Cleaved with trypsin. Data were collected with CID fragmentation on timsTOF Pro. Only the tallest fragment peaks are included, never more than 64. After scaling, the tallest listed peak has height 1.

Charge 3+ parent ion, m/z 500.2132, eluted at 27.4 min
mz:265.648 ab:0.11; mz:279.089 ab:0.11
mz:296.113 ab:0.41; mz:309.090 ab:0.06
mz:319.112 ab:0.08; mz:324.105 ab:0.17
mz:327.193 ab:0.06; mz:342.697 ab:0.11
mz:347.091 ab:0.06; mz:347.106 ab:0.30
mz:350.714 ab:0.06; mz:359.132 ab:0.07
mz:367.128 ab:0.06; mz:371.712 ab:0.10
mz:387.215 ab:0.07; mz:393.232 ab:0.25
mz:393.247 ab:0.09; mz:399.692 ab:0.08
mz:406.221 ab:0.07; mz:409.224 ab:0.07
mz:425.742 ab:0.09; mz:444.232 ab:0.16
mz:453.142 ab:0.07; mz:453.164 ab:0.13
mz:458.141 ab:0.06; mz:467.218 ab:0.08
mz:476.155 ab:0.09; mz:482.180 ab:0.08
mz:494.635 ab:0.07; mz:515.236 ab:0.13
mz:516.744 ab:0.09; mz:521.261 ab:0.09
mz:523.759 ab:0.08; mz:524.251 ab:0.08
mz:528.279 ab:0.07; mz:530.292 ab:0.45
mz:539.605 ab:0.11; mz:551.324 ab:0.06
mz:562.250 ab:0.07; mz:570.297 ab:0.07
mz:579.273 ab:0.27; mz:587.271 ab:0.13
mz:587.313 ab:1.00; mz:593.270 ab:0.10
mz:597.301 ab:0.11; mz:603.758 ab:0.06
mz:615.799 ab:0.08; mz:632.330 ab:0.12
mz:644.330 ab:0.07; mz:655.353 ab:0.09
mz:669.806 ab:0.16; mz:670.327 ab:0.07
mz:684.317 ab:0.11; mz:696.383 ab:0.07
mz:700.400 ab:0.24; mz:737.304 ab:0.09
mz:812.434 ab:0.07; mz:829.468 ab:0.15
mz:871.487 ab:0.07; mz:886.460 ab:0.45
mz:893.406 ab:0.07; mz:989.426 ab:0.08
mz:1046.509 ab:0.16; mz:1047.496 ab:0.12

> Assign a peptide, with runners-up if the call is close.
C(cam)YEC(cam)GELGHFAR
Match probability: 0.99

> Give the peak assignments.
265.648 [y(4)++], 296.113 [a(2)+], 324.105 [b(2)+], 347.106 [int. EC(cam)G], 393.232 [y(3)+], 406.221 [y(7)-H2O++], 453.142 [b(3)+], 515.236 [y(9)-NH3++], 523.759 [y(9)++], 530.292 [y(4)+], 579.273 [y(10)-H2O++], 587.313 [y(5)+], 669.806 [y(11)++], 700.400 [y(6)+], 886.460 [y(8)+], 1046.509 [y(9)+]

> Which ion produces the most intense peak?
m/z 587.313 is y(5)+: the last 5 residues (GHFAR), charge 1+.

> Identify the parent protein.
Serine/arginine-rich splicing factor RSZ21 (RSZ21, O81127), residues 91 to 102 (shared; other genes: 2).

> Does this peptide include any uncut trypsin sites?
No missed sites.

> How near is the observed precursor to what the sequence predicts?
The calculated m/z equals 500.2116; accordingly, the error equals +3.2 ppm.